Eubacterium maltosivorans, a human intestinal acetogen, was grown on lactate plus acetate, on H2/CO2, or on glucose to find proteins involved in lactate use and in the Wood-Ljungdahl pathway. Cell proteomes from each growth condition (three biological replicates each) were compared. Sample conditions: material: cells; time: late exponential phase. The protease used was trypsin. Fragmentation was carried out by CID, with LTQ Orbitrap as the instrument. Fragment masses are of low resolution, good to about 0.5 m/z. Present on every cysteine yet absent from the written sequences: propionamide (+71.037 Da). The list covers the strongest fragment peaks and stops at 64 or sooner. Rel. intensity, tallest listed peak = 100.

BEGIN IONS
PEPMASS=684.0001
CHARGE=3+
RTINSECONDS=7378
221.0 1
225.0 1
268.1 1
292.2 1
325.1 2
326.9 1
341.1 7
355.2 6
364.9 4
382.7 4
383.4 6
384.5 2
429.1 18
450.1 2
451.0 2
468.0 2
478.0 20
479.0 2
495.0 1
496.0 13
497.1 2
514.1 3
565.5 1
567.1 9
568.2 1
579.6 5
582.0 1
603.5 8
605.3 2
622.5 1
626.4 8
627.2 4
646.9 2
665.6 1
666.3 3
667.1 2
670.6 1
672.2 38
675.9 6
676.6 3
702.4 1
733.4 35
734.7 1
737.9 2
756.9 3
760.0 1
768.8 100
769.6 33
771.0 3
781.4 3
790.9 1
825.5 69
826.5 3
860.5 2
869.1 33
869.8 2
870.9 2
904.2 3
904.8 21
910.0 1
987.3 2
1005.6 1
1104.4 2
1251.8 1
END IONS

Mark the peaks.
ion	m/z
y11^2	626.4
y12^2	675.9
y13^2	733.4
y14^2	768.8
y15^2	825.5
y16^2	869.1
y17^2	904.8
y17^3	603.5
b17^2	869.8
b6-H2O	567.1
b8-H2O	781.4
b13-H2O^2	672.2
b6-H2O M+1	568.2

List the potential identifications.
ELASLADVFVEDAFGSSHR, probability 99%

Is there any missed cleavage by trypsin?
There are none.

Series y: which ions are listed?
y11, y12, y13, y14, y15, y16 and y17.

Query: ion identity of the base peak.
The ion y14^2 gives the peak at m/z 768.8; it corresponds to the last 14 residues (ADVFVEDAFGSSHR), charge 2+.